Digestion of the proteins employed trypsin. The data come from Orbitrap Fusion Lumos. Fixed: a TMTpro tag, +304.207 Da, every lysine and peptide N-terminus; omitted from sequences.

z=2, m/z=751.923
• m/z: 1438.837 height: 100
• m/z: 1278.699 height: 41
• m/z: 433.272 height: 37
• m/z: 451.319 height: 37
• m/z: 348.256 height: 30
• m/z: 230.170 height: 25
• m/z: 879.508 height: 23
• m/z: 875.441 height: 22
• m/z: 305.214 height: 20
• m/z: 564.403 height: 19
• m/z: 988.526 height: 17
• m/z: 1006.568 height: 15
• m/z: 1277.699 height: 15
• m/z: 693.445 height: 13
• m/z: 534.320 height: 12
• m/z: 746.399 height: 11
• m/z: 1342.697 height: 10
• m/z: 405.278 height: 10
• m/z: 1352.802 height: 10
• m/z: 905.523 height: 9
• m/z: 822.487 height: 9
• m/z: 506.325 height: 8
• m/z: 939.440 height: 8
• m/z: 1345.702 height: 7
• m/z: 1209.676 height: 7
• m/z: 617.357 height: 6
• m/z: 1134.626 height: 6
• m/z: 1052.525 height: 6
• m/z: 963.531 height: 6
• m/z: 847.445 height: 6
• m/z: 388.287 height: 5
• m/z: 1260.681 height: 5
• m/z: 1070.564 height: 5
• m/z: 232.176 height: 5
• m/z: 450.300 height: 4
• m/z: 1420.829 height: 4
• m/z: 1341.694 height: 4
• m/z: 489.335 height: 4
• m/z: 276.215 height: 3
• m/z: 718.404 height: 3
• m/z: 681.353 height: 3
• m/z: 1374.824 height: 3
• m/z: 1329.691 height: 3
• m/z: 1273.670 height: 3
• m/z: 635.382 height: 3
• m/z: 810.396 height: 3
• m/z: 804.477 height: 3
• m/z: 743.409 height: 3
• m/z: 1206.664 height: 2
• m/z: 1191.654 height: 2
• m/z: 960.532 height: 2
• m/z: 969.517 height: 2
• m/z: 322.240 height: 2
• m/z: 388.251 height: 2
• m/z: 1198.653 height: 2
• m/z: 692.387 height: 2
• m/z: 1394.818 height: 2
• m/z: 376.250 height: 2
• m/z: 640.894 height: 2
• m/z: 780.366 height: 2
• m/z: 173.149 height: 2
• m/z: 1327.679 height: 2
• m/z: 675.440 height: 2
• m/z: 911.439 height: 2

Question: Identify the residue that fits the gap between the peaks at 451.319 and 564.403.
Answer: That is a gap of 113.084, so it matches leucine or isoleucine (L/I) (residue mass 113.084).

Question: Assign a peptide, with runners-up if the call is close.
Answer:
- QTM(ox)EELK, probability 99%

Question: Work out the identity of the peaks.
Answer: 451.319 = y1 | 564.403 = y2 | 693.445 = y3 | 822.487 = y4 | 969.517 = y5 | 1070.564 = y6 | 433.272 = b1 | 534.320 = b2 | 681.353 = b3 | 810.396 = b4 | 939.440 = b5 | 1052.525 = b6 | 675.440 = y3-H2O | 804.477 = y4-H2O | 905.523 = y5-CH4SO | 1006.568 = y6-CH4SO | 617.357 = b3-CH4SO | 746.399 = b4-CH4SO | 875.441 = b5-CH4SO | 988.526 = b6-CH4SO | 405.278 = a1 | 506.325 = a2 | 911.439 = a5 | 743.409 = parent-NH3²⁺ | 305.214 = whole tag

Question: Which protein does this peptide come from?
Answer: Hepatocyte growth factor-regulated tyrosine kinase substrate (Hgs, Q99LI8), residues 87 to 93.

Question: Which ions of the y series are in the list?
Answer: y1, y2, y3, y4, y5 and y6.